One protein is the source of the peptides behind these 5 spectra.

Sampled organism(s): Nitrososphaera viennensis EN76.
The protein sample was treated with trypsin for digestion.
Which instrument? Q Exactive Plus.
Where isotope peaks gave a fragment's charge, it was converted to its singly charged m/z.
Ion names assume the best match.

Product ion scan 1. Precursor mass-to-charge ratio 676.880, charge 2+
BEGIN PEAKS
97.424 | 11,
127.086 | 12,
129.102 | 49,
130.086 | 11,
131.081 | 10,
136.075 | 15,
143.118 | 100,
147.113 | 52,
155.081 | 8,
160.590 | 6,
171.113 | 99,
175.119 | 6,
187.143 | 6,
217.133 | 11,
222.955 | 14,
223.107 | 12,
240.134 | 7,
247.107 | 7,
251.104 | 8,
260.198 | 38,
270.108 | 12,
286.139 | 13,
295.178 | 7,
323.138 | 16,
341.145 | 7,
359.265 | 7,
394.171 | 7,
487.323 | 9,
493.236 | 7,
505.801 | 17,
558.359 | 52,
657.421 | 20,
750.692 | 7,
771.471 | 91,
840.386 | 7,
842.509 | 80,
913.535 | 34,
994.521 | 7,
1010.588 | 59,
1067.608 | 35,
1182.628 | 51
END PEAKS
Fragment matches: 147.113 [y_1+], 260.198 [y_2+], 359.265 [y_3+], 487.323 [y_4+], 558.359 [y_5+], 657.421 [y_6+], 771.471 [y_7+], 842.509 [y_8+], 913.535 [y_9+], 1010.588 [y_10+], 505.801 [y_10++], 1067.608 [y_11+], 1182.628 [y_12+], 171.113 [b_2+], 286.139 [b_3+], 129.102 [y_1-H2O+], 130.086 [y_1-NH3+], 493.236 [b_6-H2O+], 143.118 [a_2+], 127.086 [internal GP-CO], 155.081 [internal GP], 240.134 [internal PAA], 270.108 [internal DGP], 341.145 [internal ADGP]
Leading candidate: VADGPAANVAQVLK
ID confidence: 99%
Not ruled out: n/a

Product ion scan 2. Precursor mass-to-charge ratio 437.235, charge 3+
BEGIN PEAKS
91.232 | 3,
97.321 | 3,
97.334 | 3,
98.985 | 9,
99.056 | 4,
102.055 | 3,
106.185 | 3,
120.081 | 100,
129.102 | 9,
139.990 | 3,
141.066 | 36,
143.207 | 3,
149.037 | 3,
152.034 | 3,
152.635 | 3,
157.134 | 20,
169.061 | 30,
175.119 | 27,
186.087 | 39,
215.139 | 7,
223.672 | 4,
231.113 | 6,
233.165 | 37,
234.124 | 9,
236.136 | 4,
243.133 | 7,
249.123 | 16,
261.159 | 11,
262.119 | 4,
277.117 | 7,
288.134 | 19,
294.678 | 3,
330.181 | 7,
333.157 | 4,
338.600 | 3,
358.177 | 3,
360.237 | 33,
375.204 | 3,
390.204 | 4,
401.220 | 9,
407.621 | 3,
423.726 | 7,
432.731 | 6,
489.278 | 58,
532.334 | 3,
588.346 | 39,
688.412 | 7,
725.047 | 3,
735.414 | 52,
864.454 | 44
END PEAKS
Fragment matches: 175.119 [y_1+], 360.237 [y_3+], 489.278 [y_4+], 588.346 [y_5+], 294.678 [y_5++], 735.414 [y_6+], 864.454 [y_7+], 432.731 [y_7++], 186.087 [b_2+], 333.157 [b_3+], 236.136 [y_4-H2O++], 423.726 [y_7-H2O++], 169.061 [b_2-NH3+], 215.139 [internal LE-CO], 233.165 [internal FL-CO], 234.124 [internal NF-CO], 243.133 [internal LE], 249.123 [internal EF-CO], 261.159 [internal FL], 262.119 [internal NF], 277.117 [internal EF], 375.204 [internal NFL], 390.204 [internal FLE], 102.055 [immonium E], 120.081 [immonium F]
Leading candidate: ANFLEFVEGKR
ID confidence: 99%
Not ruled out: n/a

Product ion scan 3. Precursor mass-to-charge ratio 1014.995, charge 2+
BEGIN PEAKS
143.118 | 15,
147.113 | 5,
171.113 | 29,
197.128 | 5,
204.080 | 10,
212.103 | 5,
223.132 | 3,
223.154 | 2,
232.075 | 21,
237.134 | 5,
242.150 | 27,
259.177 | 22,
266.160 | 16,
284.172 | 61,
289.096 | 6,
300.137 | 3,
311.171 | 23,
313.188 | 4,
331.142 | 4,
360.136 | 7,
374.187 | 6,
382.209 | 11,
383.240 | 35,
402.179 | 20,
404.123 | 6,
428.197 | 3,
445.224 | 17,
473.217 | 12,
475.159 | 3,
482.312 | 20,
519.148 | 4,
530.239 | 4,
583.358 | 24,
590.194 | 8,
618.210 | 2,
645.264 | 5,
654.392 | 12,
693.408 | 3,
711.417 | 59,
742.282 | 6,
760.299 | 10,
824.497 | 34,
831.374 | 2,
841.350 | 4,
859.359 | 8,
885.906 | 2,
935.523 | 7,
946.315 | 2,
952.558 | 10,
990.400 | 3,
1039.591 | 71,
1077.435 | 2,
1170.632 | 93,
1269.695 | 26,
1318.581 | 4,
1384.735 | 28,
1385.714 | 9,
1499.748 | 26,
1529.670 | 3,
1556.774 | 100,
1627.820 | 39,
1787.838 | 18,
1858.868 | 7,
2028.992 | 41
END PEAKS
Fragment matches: 147.113 [y_1+], 284.172 [y_2+], 383.240 [y_3+], 482.312 [y_4+], 583.358 [y_5+], 654.392 [y_6+], 711.417 [y_7+], 824.497 [y_8+], 952.558 [y_9+], 1039.591 [y_10+], 1170.632 [y_11+], 1269.695 [y_12+], 1384.735 [y_13+], 1499.748 [y_14+], 1556.774 [y_15+], 1627.820 [y_16+], 1787.838 [y_17+], 1858.868 [y_18+], 171.113 [b_2+], 242.150 [b_3+], 402.179 [b_4+], 473.217 [b_5+], 530.239 [b_6+], 645.264 [b_7+], 760.299 [b_8+], 859.359 [b_9+], 990.400 [b_10+], 1077.435 [b_11+], 1318.581 [b_13+], 266.160 [y_2-H2O+], 693.408 [y_7-H2O+], 935.523 [y_9-NH3+], 885.906 [y_17-NH3++], 742.282 [b_8-H2O+], 841.350 [b_9-H2O+], 1529.670 [b_16-H2O+], 143.118 [a_2+], 374.187 [a_4+], 445.224 [a_5+], 2028.992 [prec+], 204.080 [internal AC(+57.02)-CO], 232.075 [internal AC(+57.02)], 237.134 [internal VH], 289.096 [internal C(+57.02)AG], 360.136 [internal AC(+57.02)AG], 404.123 [internal C(+57.02)AGD]
Leading candidate: GLAC(+57.02)AGDDVMSQLGATVVHK
ID confidence: 99%
Not ruled out: n/a

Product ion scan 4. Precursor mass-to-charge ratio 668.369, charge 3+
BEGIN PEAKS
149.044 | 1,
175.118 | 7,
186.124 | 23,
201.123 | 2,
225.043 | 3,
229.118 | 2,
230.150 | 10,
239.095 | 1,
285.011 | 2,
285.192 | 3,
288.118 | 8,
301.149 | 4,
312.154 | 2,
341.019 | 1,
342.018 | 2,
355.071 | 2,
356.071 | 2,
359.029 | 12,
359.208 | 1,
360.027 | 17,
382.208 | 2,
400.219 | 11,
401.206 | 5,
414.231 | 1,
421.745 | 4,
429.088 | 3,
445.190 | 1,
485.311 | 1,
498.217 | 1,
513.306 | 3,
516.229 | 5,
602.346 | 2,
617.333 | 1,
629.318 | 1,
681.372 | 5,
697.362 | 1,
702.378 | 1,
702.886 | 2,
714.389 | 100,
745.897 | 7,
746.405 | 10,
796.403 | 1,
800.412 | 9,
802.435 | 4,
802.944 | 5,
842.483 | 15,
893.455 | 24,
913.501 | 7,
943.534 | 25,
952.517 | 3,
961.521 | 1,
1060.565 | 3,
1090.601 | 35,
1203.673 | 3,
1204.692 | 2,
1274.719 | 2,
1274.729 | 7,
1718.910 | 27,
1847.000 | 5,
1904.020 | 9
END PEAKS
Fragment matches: 175.118 [y_1+], 617.333 [y_5+], 714.389 [y_6+], 842.483 [y_7+], 421.745 [y_7++], 943.534 [y_8+], 1090.601 [y_9+], 1203.673 [y_10+], 602.346 [y_10++], 1274.719 [y_11+], 702.378 [y_12++], 745.897 [y_13++], 802.435 [y_14++], 1718.910 [y_15+], 1847.000 [y_16+], 1904.020 [y_17+], 952.517 [y_17++], 285.192 [b_3+], 400.219 [b_4+], 513.306 [b_5+], 800.412 [b_8+], 913.501 [b_9+], 1060.565 [b_10+], 186.124 [y_3-H2O++], 697.362 [y_6-NH3+], 382.208 [b_4-H2O+], 485.311 [a_5+], 201.123 [internal LS], 229.118 [internal DL], 230.150 [internal TK], 288.118 [internal SEA], 301.149 [internal GKD], 445.190 [internal DLSE], 746.405 [y_13++ 13C], 802.944 [y_14++ 13C]
Leading candidate: VGKDLSEAIFTKPNNTIR
ID confidence: 99%
Not ruled out: n/a

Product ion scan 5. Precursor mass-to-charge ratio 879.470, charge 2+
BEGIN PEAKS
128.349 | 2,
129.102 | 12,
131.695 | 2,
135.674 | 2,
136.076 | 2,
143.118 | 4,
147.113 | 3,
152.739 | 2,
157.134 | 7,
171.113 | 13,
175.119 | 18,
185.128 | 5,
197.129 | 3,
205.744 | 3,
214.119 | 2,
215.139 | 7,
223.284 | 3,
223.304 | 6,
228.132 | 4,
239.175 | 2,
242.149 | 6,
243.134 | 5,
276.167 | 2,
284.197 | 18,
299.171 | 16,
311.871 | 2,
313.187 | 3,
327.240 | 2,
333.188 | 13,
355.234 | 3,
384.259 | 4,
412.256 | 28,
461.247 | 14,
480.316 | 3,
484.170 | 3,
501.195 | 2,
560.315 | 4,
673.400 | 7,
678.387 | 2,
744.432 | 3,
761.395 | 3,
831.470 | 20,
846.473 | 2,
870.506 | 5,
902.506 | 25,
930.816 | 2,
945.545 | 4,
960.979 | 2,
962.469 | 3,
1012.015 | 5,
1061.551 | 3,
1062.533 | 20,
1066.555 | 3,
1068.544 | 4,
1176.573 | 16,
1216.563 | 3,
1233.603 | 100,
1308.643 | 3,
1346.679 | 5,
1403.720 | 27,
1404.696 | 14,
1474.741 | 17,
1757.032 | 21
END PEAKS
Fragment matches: 175.119 [y_1+], 276.167 [y_2+], 333.188 [y_3+], 461.247 [y_4+], 560.315 [y_5+], 673.400 [y_6+], 744.432 [y_7+], 831.470 [y_8+], 902.506 [y_9+], 1062.533 [y_10+], 1176.573 [y_11+], 1233.603 [y_12+], 1346.679 [y_13+], 1474.741 [y_15+], 171.113 [b_2+], 284.197 [b_3+], 355.234 [b_4+], 412.256 [b_5+], 678.387 [b_8-H2O+], 143.118 [a_2+], 327.240 [a_4+], 384.259 [a_5+], 157.134 [internal AI-CO], 185.128 [internal AI], 242.149 [internal IAG], 299.171 [internal AGIG], 313.187 [internal AIAG]
Leading candidate: VAIAGIGNC(+57.02)ASALVQGTR
ID confidence: 99%
Not ruled out: n/a

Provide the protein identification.
Myo-inositol-1-phosphate synthase (ino, A0A060HMU4).

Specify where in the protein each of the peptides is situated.
VAIAGIGNCASALVQGTR (12-29), VGKDLSEAIFTKPNNTIR (73-90), VADGPAANVAQVLK (121-134), GLACAGDDVMSQLGATVVHK (189-208), ANFLEFVEGKR (355-365).

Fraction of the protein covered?
A total of 81 of 367 residues (22%).